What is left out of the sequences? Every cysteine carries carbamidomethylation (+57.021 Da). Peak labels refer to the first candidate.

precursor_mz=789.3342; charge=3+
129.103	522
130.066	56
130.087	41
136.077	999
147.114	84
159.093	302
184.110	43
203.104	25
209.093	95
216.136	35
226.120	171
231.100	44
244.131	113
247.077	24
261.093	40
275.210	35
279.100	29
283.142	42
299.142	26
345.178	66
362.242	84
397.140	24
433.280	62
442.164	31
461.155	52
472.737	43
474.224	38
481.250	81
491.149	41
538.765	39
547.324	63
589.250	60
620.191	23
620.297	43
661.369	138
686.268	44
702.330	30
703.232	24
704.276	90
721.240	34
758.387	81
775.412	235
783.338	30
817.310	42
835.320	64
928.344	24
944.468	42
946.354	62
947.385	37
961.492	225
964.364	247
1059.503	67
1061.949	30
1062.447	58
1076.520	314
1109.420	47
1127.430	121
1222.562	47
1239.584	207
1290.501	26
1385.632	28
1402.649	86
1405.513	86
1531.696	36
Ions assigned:
ion	m/z
y(1)	147.114
y(2)	275.210
y(3)	362.242
y(4)	433.280
y(5)	547.324
y(6)	661.369
y(7)	775.412
y(8)	961.492
y(8)²⁺	481.250
y(9)	1076.520
y(9)²⁺	538.765
y(10)	1239.584
y(10)²⁺	620.297
y(11)	1402.649
y(12)	1531.696
y(17)²⁺	1061.949
b(2)	244.131
b(3)	345.178
b(4)	474.224
b(5)	589.250
b(6)	704.276
b(7)	835.320
b(8)	964.364
b(9)	1127.430
b(10)	1290.501
b(11)	1405.513
y(1)-H2O	129.103
y(1)-NH3	130.087
y(7)-NH3	758.387
y(8)-NH3	944.468
y(8)-NH3²⁺	472.737
y(9)-NH3	1059.503
y(10)-NH3	1222.562
y(11)-NH3	1385.632
b(2)-H2O	226.120
b(6)-H2O	686.268
b(7)-H2O	817.310
b(8)-H2O	946.354
b(9)-H2O	1109.420
a(2)	216.136
prec-H2O³⁺	783.338
int. TE-CO	203.104
int. TE	231.100
int. DM	247.077
int. ME	261.093
int. YD	279.100
int. YYD	442.164
int. TEDD	461.155
int. EDDM	491.149
imm Y	136.077
imm W	159.093
y(17)²⁺+i	1062.447
Proposed sequence: DKTEDDMEYYDWNNNASKK 99%
Modifications: none; Calculated mass: 2364.9805 Da; Mass error: +0.1 ppm; Matched intensity: 92%; From protein: 28S ribosomal protein S35, mitochondrial (LOC113508990, A0A7E5X5V2); Location: 254-272; Organism: Trichoplusia ni; Measured neutral mass: 2364.981 Da; Residues whose order the peaks leave open: D1-K2

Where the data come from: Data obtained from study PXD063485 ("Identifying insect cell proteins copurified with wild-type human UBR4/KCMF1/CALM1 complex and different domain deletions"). The sample derives from Trichoplusia ni. Experimental condition: strain: High Five cells; material: purified recombinant human UBR4/KCMF1/CALM1 complex with copurified insect proteins; extract: HisTrap affinity and size-exclusion purification. The proteins had been digested by trypsin. The spectra come from Orbitrap Exploris 480, and fragmentation was by HCD.